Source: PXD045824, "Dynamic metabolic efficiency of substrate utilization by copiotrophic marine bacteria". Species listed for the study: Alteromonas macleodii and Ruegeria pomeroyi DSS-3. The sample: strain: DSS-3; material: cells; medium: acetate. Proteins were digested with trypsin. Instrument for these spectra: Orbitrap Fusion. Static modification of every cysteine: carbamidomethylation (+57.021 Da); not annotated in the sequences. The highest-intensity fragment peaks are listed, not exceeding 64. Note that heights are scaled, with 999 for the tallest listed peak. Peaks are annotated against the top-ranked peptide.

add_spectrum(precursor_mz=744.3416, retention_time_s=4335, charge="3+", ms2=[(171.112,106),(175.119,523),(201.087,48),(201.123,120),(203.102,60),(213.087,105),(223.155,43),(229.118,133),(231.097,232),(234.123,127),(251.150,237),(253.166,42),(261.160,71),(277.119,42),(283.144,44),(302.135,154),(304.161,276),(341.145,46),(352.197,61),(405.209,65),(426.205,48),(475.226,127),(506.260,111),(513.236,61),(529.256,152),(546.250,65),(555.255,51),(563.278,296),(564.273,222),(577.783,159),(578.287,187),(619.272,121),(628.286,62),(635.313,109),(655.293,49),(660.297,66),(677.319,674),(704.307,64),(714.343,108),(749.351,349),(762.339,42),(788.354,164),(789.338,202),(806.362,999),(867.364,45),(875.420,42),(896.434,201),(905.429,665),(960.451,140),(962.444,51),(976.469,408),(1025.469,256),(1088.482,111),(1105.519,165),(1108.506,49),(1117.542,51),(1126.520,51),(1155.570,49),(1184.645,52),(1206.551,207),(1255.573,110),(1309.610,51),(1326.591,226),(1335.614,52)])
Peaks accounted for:
mz,ion
175.119,y1
304.161,y2
405.209,y3
506.260,y4
563.278,y5
677.319,y6
806.362,y7
905.429,y8
976.469,y9
1105.519,y10
1206.551,y11
1335.614,y12
251.150,b2
352.197,b3
635.313,b6
749.351,b7
896.434,b8
1025.469,b9
513.236,b9 2+
1126.520,b10
1255.573,b11
628.286,b11 2+
1326.591,b12
546.250,y5-NH3
660.297,y6-NH3
788.354,y7-H2O
789.338,y7-NH3
1088.482,y10-NH3
1108.506,b10-H2O
555.255,b10-NH3 2+
619.272,b11-H2O 2+
655.293,b12-NH3 2+
223.155,a2
171.112,internal AV
201.087,internal EA
201.123,internal VE-CO
203.102,internal TT
213.087,internal ET-H2O
229.118,internal VE
231.097,internal ET
277.119,internal FE
302.135,internal TEA
341.145,internal PEN
Peptide: LHTGPENFETEAVENGTTER
Probability correct: 99%
Other candidates: none
Formula: C93H143N27O37
Calculated mass: 2230.0138 Da
Share of listed intensity explained: 81%
Cleavages seen: 16 of 19
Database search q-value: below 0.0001
Protein's organism: Ruegeria pomeroyi
Order not fixed by the main ion series: L1-H2, G4-E6